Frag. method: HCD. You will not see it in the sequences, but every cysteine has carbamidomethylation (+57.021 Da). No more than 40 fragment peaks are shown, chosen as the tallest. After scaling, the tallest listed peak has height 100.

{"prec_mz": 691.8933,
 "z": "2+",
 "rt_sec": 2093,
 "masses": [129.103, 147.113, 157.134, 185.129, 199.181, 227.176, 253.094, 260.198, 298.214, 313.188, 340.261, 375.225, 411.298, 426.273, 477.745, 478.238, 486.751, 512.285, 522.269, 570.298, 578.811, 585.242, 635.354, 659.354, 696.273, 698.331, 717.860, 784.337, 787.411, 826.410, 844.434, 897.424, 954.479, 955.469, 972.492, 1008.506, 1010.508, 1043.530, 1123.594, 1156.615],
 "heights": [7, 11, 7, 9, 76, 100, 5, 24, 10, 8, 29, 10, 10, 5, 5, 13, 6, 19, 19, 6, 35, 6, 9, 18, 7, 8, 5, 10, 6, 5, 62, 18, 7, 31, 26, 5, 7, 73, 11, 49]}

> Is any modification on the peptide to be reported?
No.

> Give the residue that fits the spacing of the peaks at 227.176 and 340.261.
The step is 113.085; leucine or isoleucine (L/I) has residue mass 113.084 and matches it.

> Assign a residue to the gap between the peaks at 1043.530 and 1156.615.
The match is leucine or isoleucine (L/I): gap 113.085, residue mass 113.084.

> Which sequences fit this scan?
LLLAQGQFHDLK
Certainty: 99%

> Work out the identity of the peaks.
b2 (227.176) | a2 (199.181) | y9 (1043.530) | y7 (844.434) | y10 (1156.615) | y10(2+) (578.811) | y8-NH3 (955.469) | b3 (340.261) | y8 (972.492) | y2 (260.198) | y9(2+) (522.269) | y4 (512.285) | y5 (659.354) | y8-NH3(2+) (478.238) | y1 (147.113) | b10 (1123.594) | y3 (375.225) | internal-LLA (298.214) | b4 (411.298) | internal-LA (185.129) | y11(2+) (635.354) | internal-LAQ (313.188) | y8-H2O (954.479) | y1-H2O (129.103) | internal-LA-CO (157.134) | y6 (787.411) | y8(2+) (486.751) | y10-NH3(2+) (570.298) | y8-H2O(2+) (477.745) | internal-LLAQ (426.273) | internal-HD (253.094)

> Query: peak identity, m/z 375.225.
The m/z 375.225 peak is y3, meaning the last 3 residues (DLK), charge 1+.

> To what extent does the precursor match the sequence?
The error is +0.2 ppm relative to the theoretical m/z of 691.8932.

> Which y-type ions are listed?
y1, y2, y3, y4, y5, y6, y7, y8, y9, y10 and y11.